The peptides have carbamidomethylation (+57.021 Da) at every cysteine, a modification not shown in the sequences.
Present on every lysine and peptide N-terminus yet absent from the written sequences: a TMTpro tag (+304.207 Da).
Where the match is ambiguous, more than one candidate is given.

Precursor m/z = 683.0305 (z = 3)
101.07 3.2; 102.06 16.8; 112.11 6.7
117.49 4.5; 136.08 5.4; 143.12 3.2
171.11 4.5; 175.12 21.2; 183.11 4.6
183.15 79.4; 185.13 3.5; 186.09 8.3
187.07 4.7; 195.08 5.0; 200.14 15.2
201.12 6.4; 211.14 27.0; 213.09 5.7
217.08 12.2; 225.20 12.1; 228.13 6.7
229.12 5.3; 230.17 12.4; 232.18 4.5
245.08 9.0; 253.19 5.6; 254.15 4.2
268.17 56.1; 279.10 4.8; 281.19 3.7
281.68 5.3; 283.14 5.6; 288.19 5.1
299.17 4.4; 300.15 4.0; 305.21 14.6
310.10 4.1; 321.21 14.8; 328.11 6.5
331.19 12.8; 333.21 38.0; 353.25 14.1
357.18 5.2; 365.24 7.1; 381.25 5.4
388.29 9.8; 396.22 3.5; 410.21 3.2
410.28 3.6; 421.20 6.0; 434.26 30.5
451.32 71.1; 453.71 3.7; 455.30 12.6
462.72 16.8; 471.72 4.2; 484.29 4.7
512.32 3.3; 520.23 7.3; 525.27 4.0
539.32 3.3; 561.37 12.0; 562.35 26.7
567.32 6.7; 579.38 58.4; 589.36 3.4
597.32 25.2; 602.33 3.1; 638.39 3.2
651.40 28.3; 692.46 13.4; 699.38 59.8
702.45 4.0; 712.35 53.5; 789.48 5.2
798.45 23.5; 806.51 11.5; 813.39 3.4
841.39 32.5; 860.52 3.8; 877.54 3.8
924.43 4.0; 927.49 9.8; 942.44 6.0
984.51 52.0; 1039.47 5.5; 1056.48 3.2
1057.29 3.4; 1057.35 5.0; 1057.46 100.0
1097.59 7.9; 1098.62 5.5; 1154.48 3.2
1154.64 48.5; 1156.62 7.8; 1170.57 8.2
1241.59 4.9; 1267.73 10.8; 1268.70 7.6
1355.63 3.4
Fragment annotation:
451.32: y1
579.38: y2
692.46: y3
806.51: y4
877.54: y5
434.26: b1
597.32: b2
712.35: b3
841.39: b4
942.44: b5
1057.46: b6
1241.59: b8
1355.63: b9
561.37: y2-H2O
562.35: y2-NH3
281.68: y2-NH3 2+
789.48: y4-NH3
860.52: y5-NH3
924.43: b5-H2O
813.39: a4
299.17: internal LAN
300.15: internal DLA
101.07: imm Q
102.06: imm E
136.08: imm Y
305.21: tag ion
Call: EYDETDLANIQK
Estimated confidence: 99%
Chemical formula: C77[13C]14H145N17[15N]4O31
Monoisotopic mass: 2046.0766 Da
Precursor mass error: -3.4 ppm
Explained intensity: 38%
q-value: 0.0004
Protein: F9L1.21 protein (At1g15270, Q9XI42)
Residues: 21-32
Species: Arabidopsis thaliana

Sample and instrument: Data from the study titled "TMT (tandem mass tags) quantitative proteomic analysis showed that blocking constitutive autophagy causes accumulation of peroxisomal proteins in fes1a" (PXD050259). organism=Arabidopsis thaliana. Recorded for this sample: material: seedlings; medium: MS solid medium. Enzymatic digestion was performed using trypsin. MS/MS on Q Exactive HF, fragmentation by HCD.